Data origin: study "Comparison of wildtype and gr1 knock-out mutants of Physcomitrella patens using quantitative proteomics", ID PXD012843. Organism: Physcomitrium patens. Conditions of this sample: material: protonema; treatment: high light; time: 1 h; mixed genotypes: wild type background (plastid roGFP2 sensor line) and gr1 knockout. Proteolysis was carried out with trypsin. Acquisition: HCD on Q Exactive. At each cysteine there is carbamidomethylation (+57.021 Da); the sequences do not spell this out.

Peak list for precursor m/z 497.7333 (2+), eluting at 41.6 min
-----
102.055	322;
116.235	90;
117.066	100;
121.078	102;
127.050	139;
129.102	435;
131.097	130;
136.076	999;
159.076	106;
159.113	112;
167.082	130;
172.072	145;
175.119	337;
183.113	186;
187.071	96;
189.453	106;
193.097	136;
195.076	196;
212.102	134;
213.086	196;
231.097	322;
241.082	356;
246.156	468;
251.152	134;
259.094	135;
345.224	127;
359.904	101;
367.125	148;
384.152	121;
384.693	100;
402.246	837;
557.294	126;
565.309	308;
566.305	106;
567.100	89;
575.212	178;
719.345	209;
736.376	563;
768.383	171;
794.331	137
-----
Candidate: EEGNYGVAR
How sure: 0.99
Calculated monoisotopic mass: 993.4516 Da
Explained intensity: 62%
Bond coverage: 6 of 8
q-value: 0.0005
Neutral mass: 993.452 Da
Stretches of unproven order: G3-N4
Peak assignments: 102.055 = a1 | 136.076 = immonium Y | 159.076 = internal EG-CO | 172.072 = internal GN | 175.119 = y1 | 187.071 = internal EG | 231.097 = a2 | 241.082 = b2-H2O | 246.156 = y2 | 259.094 = b2 | 345.224 = y3 | 402.246 = y4 | 565.309 = y5 | 575.212 = b5-H2O | 719.345 = y7-NH3 | 736.376 = y7